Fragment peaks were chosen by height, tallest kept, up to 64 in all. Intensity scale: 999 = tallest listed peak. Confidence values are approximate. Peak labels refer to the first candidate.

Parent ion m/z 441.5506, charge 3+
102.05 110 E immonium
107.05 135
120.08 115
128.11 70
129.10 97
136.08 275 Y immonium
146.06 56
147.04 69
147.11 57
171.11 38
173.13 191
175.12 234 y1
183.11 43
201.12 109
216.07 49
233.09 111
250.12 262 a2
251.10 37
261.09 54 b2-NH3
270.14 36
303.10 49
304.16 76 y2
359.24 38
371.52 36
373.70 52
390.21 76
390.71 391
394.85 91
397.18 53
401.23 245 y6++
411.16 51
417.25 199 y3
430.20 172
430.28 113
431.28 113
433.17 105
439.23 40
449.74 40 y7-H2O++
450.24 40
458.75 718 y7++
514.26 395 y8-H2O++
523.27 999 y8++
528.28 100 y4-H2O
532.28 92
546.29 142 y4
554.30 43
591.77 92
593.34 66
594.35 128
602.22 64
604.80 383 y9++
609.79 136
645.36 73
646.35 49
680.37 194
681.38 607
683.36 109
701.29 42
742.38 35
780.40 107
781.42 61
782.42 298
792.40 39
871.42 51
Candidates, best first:
1. NYEDRVELER (firm, 99%)
Modified residues: none
Formula: C55H87N17O21
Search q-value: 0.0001
Order taken from the database: R5-V6
Likely co-fragmented peptide: VTSYAALR, charge 2, m/z 440.75; its peaks: b2 201.12, y3 359.24, y4 430.28, y5 593.34, y6 680.37, y7 781.42

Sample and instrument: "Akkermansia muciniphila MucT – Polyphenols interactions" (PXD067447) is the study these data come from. The sample analysed here came from Akkermansia muciniphila ATCC BAA-835. Sample conditions: strain: MucT (ATCC BAA-835); material: cells; medium: basal medium; treatment: vehicle control; time: 21 h. Digestion enzyme: trypsin. Peptides were fragmented with HCD and the spectra were recorded on Orbitrap Exploris 480.